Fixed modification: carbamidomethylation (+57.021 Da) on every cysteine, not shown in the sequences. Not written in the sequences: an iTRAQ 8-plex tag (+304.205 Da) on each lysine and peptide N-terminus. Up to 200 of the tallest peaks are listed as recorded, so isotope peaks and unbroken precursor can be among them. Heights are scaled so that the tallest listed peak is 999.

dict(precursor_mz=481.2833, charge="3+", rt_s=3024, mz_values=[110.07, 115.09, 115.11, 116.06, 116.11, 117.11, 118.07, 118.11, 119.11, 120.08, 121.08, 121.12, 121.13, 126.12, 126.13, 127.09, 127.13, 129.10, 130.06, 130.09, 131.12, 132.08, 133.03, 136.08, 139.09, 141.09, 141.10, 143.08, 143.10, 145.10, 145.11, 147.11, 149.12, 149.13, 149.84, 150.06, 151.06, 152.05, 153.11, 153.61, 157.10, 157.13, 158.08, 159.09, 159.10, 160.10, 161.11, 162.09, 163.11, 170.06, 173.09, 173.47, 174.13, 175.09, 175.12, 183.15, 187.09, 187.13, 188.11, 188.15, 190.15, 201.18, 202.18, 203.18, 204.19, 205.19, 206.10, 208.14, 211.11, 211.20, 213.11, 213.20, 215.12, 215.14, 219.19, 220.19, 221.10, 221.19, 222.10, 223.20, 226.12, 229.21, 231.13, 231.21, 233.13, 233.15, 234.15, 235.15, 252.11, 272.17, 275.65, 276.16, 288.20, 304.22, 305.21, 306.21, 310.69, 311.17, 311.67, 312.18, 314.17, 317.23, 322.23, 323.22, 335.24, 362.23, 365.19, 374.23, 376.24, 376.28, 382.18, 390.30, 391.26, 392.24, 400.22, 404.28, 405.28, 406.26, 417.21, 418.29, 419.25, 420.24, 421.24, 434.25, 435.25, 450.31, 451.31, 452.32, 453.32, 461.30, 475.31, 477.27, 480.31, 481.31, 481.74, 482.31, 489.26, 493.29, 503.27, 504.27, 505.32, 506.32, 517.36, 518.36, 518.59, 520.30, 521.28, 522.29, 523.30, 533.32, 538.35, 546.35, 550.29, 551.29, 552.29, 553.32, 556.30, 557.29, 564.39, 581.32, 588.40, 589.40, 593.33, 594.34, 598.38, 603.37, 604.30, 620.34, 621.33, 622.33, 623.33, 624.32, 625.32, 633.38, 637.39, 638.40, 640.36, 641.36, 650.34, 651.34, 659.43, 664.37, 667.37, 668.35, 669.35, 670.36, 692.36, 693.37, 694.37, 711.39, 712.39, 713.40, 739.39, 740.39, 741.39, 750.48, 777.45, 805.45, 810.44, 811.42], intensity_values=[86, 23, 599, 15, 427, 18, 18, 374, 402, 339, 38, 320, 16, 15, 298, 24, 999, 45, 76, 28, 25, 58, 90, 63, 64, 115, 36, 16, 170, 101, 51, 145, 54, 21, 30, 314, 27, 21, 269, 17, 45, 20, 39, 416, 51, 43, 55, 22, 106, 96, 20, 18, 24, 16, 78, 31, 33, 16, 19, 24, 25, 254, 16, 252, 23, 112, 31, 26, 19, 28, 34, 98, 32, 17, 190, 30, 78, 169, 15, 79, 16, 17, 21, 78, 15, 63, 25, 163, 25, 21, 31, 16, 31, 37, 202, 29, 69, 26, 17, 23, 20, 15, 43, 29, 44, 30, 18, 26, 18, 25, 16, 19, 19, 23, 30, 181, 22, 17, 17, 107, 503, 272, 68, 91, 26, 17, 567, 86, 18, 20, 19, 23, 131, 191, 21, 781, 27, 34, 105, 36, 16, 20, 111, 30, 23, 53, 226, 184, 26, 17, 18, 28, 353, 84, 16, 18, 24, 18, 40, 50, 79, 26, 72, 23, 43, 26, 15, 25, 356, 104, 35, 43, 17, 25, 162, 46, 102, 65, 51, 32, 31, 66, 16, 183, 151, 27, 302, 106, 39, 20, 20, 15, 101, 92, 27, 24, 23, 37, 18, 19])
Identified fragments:
  451.31 y1 +K
  637.39 y2 +W
  750.48 y3 +L
  419.25 b1 +N
  550.29 b2 +M
  621.33 b3 +A
  692.36 b4 +A
  805.45 b5 +L
  310.69 y2-17^2+
  604.30 b3-17
  391.26 a1
  593.33 a3
  664.37 a4
  159.09 Imm-W
  115.11 tag reporter
  116.11 tag reporter
  117.11 tag reporter
  118.11 tag reporter
  119.11 tag reporter
  121.12 tag reporter
  160.10 Imm-W isotope
  452.32 y1 isotope
  453.32 y1 2nd isotope
  551.29 b2 isotope
  594.34 a3 isotope
  622.33 b3 isotope
  623.33 b3 2nd isotope
  638.40 y2 isotope
  693.37 b4 isotope
  694.37 b4 2nd isotope
Proposed sequence: NMAALWK
Confidence: high, 99%
Modified residues: only the fixed ones; Molecular formula: C52[13C]14H108N16[15N]2O15S; Observed mass: 1440.828 Da; Specificity: one end was not made by the enzyme; Order not shown by the fragments: none

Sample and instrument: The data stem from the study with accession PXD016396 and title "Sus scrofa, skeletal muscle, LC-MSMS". The sample originates from Sus scrofa domesticus. Sample details: run type: fraction series; strain: Duroc x Landrace x Large White crossbred; material: longissimus dorsi skeletal muscle; multiplexed diets: control (1.31% lysine), lysine deficiency (0.83% lysine), lysine rescue, pooled reference; fraction: 8. Digested with trypsin. Instrument = Orbitrap Fusion; fragmentation = HCD.